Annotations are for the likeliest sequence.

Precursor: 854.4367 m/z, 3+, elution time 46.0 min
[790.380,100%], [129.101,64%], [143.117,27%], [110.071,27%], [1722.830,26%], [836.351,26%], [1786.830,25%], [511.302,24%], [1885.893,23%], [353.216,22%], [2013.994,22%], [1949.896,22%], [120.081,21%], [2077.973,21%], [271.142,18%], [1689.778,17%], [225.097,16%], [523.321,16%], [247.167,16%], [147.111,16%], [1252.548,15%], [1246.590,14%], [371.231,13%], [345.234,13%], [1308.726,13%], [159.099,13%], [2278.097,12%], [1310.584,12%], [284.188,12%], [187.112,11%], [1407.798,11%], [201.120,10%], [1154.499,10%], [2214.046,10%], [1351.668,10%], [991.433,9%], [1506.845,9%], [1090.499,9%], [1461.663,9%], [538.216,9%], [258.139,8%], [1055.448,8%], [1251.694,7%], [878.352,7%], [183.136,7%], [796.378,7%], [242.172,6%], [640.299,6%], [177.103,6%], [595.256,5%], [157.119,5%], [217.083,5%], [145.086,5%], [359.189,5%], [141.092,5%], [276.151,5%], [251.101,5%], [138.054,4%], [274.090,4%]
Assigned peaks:
143.12,a2
110.07,immonium H
1786.83,y15
353.22,b4-18
1949.90,y16
2077.97,y17
1689.78,y14
147.11,y1
371.23,b4
1308.73,b12
2278.10,y19
1310.58,y11
1251.69,b11
276.15,y2
Assignment: GILSLKYPLEHGIVTCWEDMEK, probability 0.80

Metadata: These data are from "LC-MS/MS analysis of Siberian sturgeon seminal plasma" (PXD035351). Sampled organism(s): Acipenser baerii. Conditions of this sample: material: seminal plasma; treatment: LH-RH injection. Proteolysis was carried out with trypsin. Run on Orbitrap Exploris 480.